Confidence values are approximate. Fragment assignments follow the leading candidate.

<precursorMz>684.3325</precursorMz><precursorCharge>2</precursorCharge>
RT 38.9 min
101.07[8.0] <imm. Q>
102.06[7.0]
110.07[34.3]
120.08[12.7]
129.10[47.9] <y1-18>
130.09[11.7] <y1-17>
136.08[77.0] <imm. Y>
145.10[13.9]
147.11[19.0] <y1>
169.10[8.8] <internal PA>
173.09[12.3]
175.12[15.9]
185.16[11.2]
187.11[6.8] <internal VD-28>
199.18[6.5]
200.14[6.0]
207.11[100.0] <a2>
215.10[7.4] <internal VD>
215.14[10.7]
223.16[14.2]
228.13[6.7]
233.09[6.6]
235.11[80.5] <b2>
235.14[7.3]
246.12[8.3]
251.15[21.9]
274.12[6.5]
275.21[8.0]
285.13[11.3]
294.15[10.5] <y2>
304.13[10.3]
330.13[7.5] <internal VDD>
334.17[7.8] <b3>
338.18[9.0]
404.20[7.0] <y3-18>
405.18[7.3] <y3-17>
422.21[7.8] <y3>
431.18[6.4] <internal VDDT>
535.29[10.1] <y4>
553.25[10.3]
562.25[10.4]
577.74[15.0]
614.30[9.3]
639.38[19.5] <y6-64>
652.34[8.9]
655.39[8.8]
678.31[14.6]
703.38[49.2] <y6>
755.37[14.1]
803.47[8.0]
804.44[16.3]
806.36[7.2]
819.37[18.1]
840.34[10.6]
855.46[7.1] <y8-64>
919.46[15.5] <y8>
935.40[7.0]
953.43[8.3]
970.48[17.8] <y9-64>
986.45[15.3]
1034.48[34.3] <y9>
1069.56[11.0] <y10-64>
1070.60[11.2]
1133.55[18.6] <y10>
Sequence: AYVDDTPALQM[Oxidation]K, 0.99
Modified residues: oxidation on M11; Elemental formula: C59H94N14O21S; Monoisotopic mass: 1366.6439 Da; Share of listed intensity explained: 58%; Protein: Bifunctional glutamate/proline--tRNA ligase (A0A7M7QFY7); Protein positions: 306-317; Protein's organism: Nasonia vitripennis; Residues the ladder does not order: A1-Y2, D5-T6, P7-A8

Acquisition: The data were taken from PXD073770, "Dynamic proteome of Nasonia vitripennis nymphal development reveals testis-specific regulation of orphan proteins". The sample originates from Nasonia vitripennis. The protease used was trypsin. Spectra from Q Exactive HF.